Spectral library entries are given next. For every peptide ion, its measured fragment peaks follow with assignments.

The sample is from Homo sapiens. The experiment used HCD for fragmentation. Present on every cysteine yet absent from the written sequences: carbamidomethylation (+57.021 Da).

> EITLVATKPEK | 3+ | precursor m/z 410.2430
141.066(41)
143.118(135) VA-CO internal
147.112(187) y(1)
157.133(42)
158.092(42)
169.133(104)
171.113(80) VA internal
173.128(175)
174.054(55)
175.119(232)
183.113(42)
183.148(42)
185.164(190) LV-CO internal
187.144(996)
187.160(36)
197.128(999)
199.071(90)
199.107(37)
213.159(85) LV internal
215.139(907) a(2)
217.082(43)
225.123(111) b(2)-H2O
230.150(106) TK internal
235.107(38)
288.202(46)
290.146(47)
301.679(38) y(5)^2
312.184(46)
314.206(79) TLV internal
326.172(210) b(3)-H2O
337.197(333) y(6)^2
355.196(94) y(3)-H2O
373.207(545) y(3)
377.726(88) y(7)-H2O^2
386.731(494) y(7)^2
393.249(114)
404.215(72)
416.262(115)
443.275(115) y(8)^2
462.267(80)
478.247(46)
486.258(41)
486.757(98)
493.798(187) y(9)^2
496.250(164)
501.305(119) y(4)
525.266(84)
526.282(42)
531.311(74)
563.710(96)
563.804(59)
588.321(42)
589.259(36)
602.349(314) y(5)
614.360(40)
621.303(39)
655.375(103) y(6)-H2O
673.387(919) y(6)
685.401(39)
717.368(40)
720.359(46)
738.382(78)
772.455(861) y(7)
1006.782(36)
Probability: 0.99

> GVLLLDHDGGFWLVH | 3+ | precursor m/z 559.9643
110.071(435) Imm-H
120.081(83) Imm-F
129.102(708) a(2)
130.065(46)
133.086(100)
136.076(19)
156.076(999) y(1)
157.097(203) b(2)
159.091(152) Imm-W
177.113(26)
178.133(17)
185.127(23)
185.164(21)
195.123(17)
199.095(18)
199.180(245) LL-CO internal
225.097(37) DH-CO internal
225.159(39)
227.175(105) LL internal
237.134(42) y(2)-H2O
253.092(114) DH internal
255.145(222) y(2)
270.181(113) b(3)
284.196(17)
366.176(32) LDH internal
368.120(33) DHD internal
368.228(45) y(3)
451.264(19)
481.202(28) LDHD internal
525.892(22)
534.254(50) y(9)^2
554.311(21) y(4)
561.914(89)
577.929(28)
579.926(168)
591.768(26) y(10)^2
594.279(20)
629.230(24)
648.311(37) y(11)^2
676.304(21)
700.277(20)
704.847(23) y(12)^2
707.369(25)
742.312(38)
813.358(29)
815.280(22)
815.414(23) y(7)
821.413(21)
827.402(17)
855.396(51)
892.512(41)
900.395(18)
912.426(29) y(8)-H2O
928.393(74)
930.437(47) y(8)
968.480(54)
1013.483(20)
1027.461(23)
1041.477(79)
1126.559(27)
1140.552(17)
1154.558(68)
1267.648(21)
1268.637(21)
Probability: 0.99

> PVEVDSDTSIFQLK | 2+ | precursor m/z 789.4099
110.073(76)
120.082(397) Imm-F
120.502(44)
129.103(154) y(1)-H2O
130.087(57) y(1)-NH3
136.077(403)
147.114(120) y(1)
151.854(69)
169.134(999) a(2)
173.129(81) SI-CO internal
175.120(87)
178.911(61)
187.145(67)
197.129(573) b(2)
201.125(118) SI internal
213.087(66)
221.654(70)
229.119(116) VE internal
260.199(93) y(2)
279.135(76)
307.493(77)
326.172(767) b(3)
327.710(83)
389.221(85) IFQ internal
425.241(99) b(4)
535.322(163) y(4)
540.267(180) b(5)
735.436(144) y(6)
741.365(187)
742.333(115) b(7)
847.442(108)
984.774(101)
1038.559(180) y(9)
1153.584(646) y(10)
1154.559(654)
1155.595(186)
1252.663(442) y(11)
1254.690(261)
1381.696(656) y(12)
1383.716(137)
Probability: 0.99